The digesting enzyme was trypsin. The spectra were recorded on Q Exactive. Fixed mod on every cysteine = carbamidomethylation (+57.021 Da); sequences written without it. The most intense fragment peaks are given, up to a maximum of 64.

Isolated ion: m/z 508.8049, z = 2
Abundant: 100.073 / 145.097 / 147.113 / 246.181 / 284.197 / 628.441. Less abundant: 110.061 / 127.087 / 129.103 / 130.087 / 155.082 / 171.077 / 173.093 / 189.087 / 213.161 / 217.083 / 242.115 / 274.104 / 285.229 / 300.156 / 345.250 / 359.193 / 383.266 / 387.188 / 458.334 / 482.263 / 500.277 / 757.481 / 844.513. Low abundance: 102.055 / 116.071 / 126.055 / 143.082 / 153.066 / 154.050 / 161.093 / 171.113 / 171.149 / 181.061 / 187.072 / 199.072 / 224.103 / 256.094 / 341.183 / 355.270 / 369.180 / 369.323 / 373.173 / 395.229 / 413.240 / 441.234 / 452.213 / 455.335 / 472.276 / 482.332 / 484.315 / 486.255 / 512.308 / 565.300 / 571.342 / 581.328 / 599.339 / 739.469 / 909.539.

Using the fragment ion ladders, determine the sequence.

Precursor m/z 508.8049, charge 2+, neutral mass 1015.595 Da.

y series read C-terminus first; origin at water plus a proton (19.018):
y1 147.113: +128.095 = K
y2 246.181: +99.068 = V
y3 345.250: +99.069 = V
y4 458.334: +113.084 = L/I
y6 628.441: +170.107 = a gap that could be A + V, or G + L/I
y7 757.481: +129.040 = E
y8 844.513: +87.032 = S
From the end of the y ladder to the whole peptide (MH+): 172.09 = a gap that could be A + T

Sequence with mass gaps: [172.09 Da]SE[170.107 Da]LVVK. L stands for leucine or isoleucine, which have the same mass.

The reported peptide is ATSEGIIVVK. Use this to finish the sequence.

172.09 Da is AT, whose residues add up to 172.085.
170.107 Da is GI, whose residues add up to 170.106.
Whole peptide: calculated 1015.591 Da, measured 1015.595.

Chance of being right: 99%
Interpreted peaks: 102.055 is E immonium, 129.103 is y1-H2O, 130.087 is y1-NH3, 145.097 is a2, 147.113 is y1, 155.082 is b2-H2O, 161.093 is TS-CO internal, 171.077 is TS-H2O internal, 171.113 is GI internal, 173.093 is b2, 187.072 is EG internal, 189.087 is TS internal, 199.072 is SE-H2O internal, 213.161 is IV internal, 217.083 is SE internal, 242.115 is b3-H2O, 246.181 is y2, 256.094 is SEG-H2O internal, 274.104 is SEG internal, 284.197 is GII internal, 300.156 is EGI internal, 345.250 is y3, 383.266 is GIIV internal, 387.188 is SEGI internal, 413.240 is EGII internal, 458.334 is y4, 628.441 is y6, 739.469 is y7-H2O, 757.481 is y7, 844.513 is y8